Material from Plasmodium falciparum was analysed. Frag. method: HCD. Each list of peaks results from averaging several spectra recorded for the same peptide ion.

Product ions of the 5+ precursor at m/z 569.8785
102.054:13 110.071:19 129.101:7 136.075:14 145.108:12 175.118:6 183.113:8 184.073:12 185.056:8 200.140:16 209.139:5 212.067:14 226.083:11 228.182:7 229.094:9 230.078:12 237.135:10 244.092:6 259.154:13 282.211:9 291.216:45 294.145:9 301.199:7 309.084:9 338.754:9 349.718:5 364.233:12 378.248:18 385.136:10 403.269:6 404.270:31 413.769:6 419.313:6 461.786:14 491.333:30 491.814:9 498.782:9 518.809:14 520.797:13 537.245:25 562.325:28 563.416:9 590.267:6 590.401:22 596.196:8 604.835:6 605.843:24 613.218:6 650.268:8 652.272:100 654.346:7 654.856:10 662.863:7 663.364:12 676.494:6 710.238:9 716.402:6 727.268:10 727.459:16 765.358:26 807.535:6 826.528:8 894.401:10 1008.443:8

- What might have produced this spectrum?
  (+144.10)-NYDDIENLGDNNNSSNDMLK(+144.10)K(+144.10), 99%

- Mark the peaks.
  y1 291.216, y2 563.416, y2^2 282.211, y3 676.494, y3^2 338.754, y4 807.535, y4^2 404.270, y5^2 461.786, y6^2 518.809, y7^2 562.325, y8^2 605.843, y9^2 662.863, b1 259.154, b3 537.245, b4 652.272, b5 765.358, b6 894.401, b7 1008.443, y9-17^2 654.346, int EN-18 226.083, int NN 229.094, int DN 230.078, int EN 244.092, E immonium 102.054, Y immonium 136.075, cleaved tag 145.108, y9-17^2 M+1 654.856

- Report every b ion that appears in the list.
  b1, b3, b4, b5, b6 and b7.